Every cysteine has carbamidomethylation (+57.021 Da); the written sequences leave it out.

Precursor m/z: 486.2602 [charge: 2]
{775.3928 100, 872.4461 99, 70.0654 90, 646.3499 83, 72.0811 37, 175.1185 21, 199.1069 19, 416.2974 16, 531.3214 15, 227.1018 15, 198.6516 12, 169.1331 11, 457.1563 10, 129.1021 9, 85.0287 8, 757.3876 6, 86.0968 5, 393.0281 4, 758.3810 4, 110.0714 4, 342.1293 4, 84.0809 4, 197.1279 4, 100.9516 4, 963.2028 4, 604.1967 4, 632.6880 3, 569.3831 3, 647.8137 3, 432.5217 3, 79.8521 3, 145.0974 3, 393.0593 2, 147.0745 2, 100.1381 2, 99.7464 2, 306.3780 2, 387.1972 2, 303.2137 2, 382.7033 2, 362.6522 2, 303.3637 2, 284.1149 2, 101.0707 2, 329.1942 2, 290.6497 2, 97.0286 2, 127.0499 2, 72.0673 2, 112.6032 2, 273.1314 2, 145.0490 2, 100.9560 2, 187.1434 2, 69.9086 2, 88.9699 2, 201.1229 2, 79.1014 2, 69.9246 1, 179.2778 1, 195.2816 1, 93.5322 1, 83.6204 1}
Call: VPEDDLKR 0.99
Mods: none
Precursor error: -2.6 ppm
Intensity explained: 81%
Bond coverage: 7 of 7
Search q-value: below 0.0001
Protein match: T-complex protein 1 subunit eta (A0A3Q0KPW4)
Protein positions: 315-322
Neutral mass: 970.506 Da
Fragment ions:
| m/z | ion |
|---|---|
| 175.1185 | y1 |
| 303.2137 | y2 |
| 416.2974 | y3 |
| 531.3214 | y4 |
| 646.3499 | y5 |
| 775.3928 | y6 |
| 872.4461 | y7 |
| 197.1279 | b2 |
| 757.3876 | y6-H2O |
| 169.1331 | a2 |
| 199.1069 | PE-CO internal |
| 227.1018 | PE internal |
| 342.1293 | PED internal |
| 457.1563 | PEDD internal |
| 70.0654 | Imm-P |
| 72.0811 | Imm-V |
| 84.0809 | Imm-K-NH3 |
| 86.0968 | Imm-L/I |

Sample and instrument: The analysed material came from Schistosoma mansoni. Protease for the digest: trypsin. Measurements were performed with Q Exactive HF as the instrument.